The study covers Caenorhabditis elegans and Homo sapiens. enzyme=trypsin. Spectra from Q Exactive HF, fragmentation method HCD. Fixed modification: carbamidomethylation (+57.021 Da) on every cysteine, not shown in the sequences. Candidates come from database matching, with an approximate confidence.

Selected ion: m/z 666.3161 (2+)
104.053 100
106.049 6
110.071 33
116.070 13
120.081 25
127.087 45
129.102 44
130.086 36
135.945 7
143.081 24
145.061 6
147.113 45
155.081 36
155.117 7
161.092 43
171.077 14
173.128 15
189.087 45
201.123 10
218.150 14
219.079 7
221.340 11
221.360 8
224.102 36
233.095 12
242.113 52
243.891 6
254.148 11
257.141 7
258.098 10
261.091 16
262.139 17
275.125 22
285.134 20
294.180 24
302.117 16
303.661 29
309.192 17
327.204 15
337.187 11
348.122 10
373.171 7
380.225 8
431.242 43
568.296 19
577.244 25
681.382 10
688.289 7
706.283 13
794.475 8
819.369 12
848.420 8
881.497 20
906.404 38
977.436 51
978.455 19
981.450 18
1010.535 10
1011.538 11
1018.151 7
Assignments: 147.113 y_1 | 262.139 y_2 | 577.244 y_5 | 706.283 y_6 | 819.369 y_7 | 906.404 y_8 | 977.436 y_9 | 155.081 b_2 | 242.113 b_3 | 129.102 y_1-H2O | 130.086 y_1-NH3 | 373.171 y_3-H2O | 224.102 b_3-H2O | 337.187 b_4-H2O | 127.087 a_2
Best match: GPSLASLEGEEDK
Certainty: 0.99
Molecular formula: C55H90N14O24 | Calculated monoisotopic mass: 1330.6252 Da | Precursor error: -5.7 ppm | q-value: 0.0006 | Protein match: A-kinase anchor protein 1, mitochondrial (AKAP1, Q92667) | Organism: Homo sapiens | Precursor neutral mass: 1330.618 Da | Residues whose order the peaks leave open: G1-P2, G9-E11